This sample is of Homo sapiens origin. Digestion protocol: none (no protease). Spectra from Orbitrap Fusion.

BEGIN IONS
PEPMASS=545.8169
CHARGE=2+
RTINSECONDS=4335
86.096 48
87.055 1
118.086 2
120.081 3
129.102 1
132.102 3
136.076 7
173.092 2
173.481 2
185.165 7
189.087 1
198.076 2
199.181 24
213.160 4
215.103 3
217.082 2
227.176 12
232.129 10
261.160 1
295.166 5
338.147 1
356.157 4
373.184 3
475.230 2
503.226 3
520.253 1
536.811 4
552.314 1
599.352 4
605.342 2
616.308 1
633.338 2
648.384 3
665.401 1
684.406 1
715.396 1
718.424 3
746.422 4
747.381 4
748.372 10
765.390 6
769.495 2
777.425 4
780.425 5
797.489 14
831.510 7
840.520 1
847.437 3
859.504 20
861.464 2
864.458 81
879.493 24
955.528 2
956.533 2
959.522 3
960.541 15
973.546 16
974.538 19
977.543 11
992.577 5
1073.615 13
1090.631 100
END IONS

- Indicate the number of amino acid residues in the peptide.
  Its length is 9 residues.

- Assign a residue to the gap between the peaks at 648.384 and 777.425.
  The interval measures 129.041 and matches glutamate (E), residue mass 129.043.

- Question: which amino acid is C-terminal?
  V, valine.

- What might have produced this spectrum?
  LLSERFINV (confidence 99%)

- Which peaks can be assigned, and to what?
  imm. L/I (86.10), imm. N (87.06), y1 (118.09), imm. F (120.08), SE-CO internal (189.09), a2 (199.18), y2-NH3 (215.10), SE internal (217.08), b2 (227.18), y2 (232.13), FI internal (261.16), SER internal (373.18), SERF internal (520.25), parent-H2O^2 (536.81), b5 (599.35), y5 (648.38), a6 (718.42), b6 (746.42), y6 (777.43), a7 (831.51), y7-NH3 (847.44), b7 (859.50), y7 (864.46), b8 (973.55), y8 (977.54), parent (1090.63)
Likely co-fragmented peptide: VLVDRTIYI, 2+, precursor 546.33. Ions: y1 (132.10), b2 (213.16), y2 (295.17), y5 (665.40), b6 (684.41), y6 (780.43), b7 (797.49), y7 (879.49), y8 (992.58)